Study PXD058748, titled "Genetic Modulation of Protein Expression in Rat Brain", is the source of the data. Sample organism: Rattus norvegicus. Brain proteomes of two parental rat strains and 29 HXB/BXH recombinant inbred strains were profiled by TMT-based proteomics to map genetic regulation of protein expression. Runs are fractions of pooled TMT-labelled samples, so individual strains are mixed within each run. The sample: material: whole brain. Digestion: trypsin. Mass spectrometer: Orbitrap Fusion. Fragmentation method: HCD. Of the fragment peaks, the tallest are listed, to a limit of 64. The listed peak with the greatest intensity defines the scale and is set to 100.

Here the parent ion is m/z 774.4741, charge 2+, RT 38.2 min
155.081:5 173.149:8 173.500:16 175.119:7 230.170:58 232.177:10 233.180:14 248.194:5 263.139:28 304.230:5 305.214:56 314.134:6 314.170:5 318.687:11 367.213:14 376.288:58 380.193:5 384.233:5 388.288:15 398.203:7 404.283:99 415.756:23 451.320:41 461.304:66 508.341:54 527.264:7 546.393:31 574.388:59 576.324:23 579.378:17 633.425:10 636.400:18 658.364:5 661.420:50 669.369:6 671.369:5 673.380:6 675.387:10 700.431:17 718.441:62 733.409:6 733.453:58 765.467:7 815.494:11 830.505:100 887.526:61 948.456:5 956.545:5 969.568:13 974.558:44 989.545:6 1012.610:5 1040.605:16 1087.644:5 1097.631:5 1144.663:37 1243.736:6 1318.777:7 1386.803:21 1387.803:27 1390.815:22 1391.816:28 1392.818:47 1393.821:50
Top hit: [TMTpro]-VGLSGPPGAGK[TMTpro]
Estimated confidence: very strong, 99%
Chemical formula: C57[13C]14H120N14[15N]4O19; Matched intensity: 67%; Backbone bonds with an ion: 10 of 10; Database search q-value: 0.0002; Protein: Metabolism of cobalamin associated A (Mmaa, A0ABK0LT57); Protein's organism: Rattus norvegicus; Order not fixed by the main ion series: none
Ions assigned: internal-GP at 155.081 | cleaved tag at 305.214 | a1 at 376.288 | internal-PPGAG at 380.193 | b1 at 404.283 | y6^2 at 415.756 | y1 at 451.320 | b2 at 461.304 | y2 at 508.341 | a3 at 546.393 | b3 at 574.388 | y3 at 579.378 | a4 at 633.425 | y4 at 636.400 | b4 at 661.420 | b5-H2O at 700.431 | b5 at 718.441 | y5 at 733.453 | p-H2O^2 at 765.467 | b6 at 815.494 | y6 at 830.505 | y7 at 887.526 | y8-H2O at 956.545 | b8 at 969.568 | y8 at 974.558 | a9 at 1012.610 | b9 at 1040.605 | y9 at 1087.644 | b10 at 1097.631 | y10 at 1144.663